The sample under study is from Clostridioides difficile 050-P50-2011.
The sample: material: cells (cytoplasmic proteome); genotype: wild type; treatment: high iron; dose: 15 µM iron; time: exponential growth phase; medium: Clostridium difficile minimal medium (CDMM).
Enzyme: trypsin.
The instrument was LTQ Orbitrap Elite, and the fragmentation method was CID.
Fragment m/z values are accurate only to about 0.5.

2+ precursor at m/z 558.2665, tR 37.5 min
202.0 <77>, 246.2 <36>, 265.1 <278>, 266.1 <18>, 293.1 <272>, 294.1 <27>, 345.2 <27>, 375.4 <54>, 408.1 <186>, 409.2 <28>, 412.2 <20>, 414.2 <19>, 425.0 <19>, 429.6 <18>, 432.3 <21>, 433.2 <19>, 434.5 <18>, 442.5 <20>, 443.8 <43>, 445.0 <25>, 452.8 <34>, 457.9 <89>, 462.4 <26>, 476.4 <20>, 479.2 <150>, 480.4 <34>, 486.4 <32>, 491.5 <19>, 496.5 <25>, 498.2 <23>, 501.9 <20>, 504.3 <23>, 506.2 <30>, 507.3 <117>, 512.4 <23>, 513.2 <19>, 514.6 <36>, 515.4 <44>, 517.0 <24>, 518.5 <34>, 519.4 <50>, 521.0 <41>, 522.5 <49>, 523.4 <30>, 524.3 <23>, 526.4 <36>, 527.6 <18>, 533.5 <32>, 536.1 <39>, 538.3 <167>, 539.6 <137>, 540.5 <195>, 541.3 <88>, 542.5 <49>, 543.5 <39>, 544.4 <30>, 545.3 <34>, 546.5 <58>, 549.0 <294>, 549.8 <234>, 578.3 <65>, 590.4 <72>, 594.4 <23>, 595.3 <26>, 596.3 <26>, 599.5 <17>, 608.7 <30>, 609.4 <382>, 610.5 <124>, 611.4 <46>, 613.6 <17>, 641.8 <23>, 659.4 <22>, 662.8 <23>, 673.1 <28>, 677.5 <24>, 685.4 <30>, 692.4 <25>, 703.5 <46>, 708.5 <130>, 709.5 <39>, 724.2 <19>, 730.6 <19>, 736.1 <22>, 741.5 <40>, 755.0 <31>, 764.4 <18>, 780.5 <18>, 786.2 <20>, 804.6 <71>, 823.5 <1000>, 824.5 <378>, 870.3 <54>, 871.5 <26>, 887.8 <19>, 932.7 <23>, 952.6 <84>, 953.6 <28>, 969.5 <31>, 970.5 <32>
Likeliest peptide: YEDVAYEVK
Probability: 99%
PTMs: none; Mass error: +0.2 ppm; Intensity explained: 53%; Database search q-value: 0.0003; Observed mass: 1114.518 Da; Order not fixed by the main ion series: none
Annotation: 246.2 -> y2; 265.1 -> a2; 293.1 -> b2; 375.4 -> y3; 408.1 -> b3; 409.2 -> b3 isotope; 479.2 -> a4; 507.3 -> b4; 538.3 -> y4; 578.3 -> b5; 609.4 -> y5; 610.5 -> y5 isotope; 708.5 -> y6; 709.5 -> y6 isotope; 741.5 -> b6; 823.5 -> y7; 824.5 -> y7 isotope; 870.3 -> b7; 952.6 -> y8; 953.6 -> y8 isotope; 969.5 -> b8